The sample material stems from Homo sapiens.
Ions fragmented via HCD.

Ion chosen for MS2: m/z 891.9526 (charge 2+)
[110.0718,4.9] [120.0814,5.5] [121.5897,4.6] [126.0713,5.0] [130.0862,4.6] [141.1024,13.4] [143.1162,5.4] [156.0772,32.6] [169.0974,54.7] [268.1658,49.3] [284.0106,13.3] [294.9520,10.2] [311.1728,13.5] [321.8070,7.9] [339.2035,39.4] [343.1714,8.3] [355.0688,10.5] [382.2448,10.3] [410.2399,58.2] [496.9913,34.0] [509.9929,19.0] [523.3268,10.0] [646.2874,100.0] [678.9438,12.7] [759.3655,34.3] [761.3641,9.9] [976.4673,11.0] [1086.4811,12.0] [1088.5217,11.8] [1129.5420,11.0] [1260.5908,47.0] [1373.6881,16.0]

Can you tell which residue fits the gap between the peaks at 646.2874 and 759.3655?
Delta = 113.0781; match: leucine or isoleucine (L/I) (residue mass 113.0841).

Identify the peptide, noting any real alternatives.
  PAVAALGDLTDLPTYEH (99%)

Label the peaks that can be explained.
| m/z | ion |
|---|---|
| 646.2874 | y5 |
| 410.2399 | b5 |
| 169.0974 | b2 |
| 268.1658 | b3 |
| 1260.5908 | y11 |
| 339.2035 | b4 |
| 759.3655 | y6 |
| 156.0772 | y1 |
| 141.1024 | a2 |
| 1088.5217 | y9 |
| 382.2448 | a5 |
| 523.3268 | b6 |
| 110.0718 | immonium H |

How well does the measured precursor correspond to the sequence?
Referenced to the computed m/z of 891.9491, the error is +4.0 ppm.